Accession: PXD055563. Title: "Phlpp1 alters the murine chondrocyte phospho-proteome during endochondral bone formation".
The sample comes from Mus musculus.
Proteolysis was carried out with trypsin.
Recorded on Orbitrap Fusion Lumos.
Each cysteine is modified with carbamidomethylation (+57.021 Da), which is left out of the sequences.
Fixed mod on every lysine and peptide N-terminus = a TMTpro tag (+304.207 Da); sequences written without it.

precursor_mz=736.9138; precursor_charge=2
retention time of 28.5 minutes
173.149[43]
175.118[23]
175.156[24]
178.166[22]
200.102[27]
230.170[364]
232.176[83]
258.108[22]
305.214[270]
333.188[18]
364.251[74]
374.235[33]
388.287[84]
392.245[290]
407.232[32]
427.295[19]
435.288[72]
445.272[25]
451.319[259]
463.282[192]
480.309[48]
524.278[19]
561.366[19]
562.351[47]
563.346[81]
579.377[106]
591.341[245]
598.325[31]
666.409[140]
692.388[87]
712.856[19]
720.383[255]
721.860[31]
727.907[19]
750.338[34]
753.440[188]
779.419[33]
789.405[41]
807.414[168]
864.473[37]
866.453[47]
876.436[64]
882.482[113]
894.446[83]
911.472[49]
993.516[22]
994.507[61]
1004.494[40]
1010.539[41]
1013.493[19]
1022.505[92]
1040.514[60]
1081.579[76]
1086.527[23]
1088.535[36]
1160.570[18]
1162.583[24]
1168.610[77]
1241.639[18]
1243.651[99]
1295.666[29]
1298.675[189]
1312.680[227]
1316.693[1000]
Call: SAQESSQK [99%]
Modified residues: only the fixed ones; Calculated mass: 1471.8128 Da; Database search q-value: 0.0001; From protein: Myomegalin (Pde4dip, Q80YT7); Protein's organism: Mus musculus; Order not fixed by the main ion series: none
Explained peaks:
392.245 → b1
305.214 → cleaved tag
451.319 → y1
720.383 → b4
591.341 → b3
463.282 → b2
753.440 → y4
807.414 → b5
666.409 → y3
882.482 → y5
579.377 → y2
1022.505 → b7
692.388 → a4
894.446 → b6
563.346 → a3
1081.579 → y7
364.251 → a1
435.288 → a2
876.436 → b6-H2O
994.507 → a7
866.453 → a6
562.351 → y2-NH3
1010.539 → y6
789.405 → b5-H2O
1004.494 → b7-H2O
864.473 → y5-H2O
779.419 → a5
200.102 → AQ internal
445.272 → b2-H2O
993.516 → y6-NH3
258.108 → QE internal
561.366 → y2-H2O
727.907 → prec-H2O++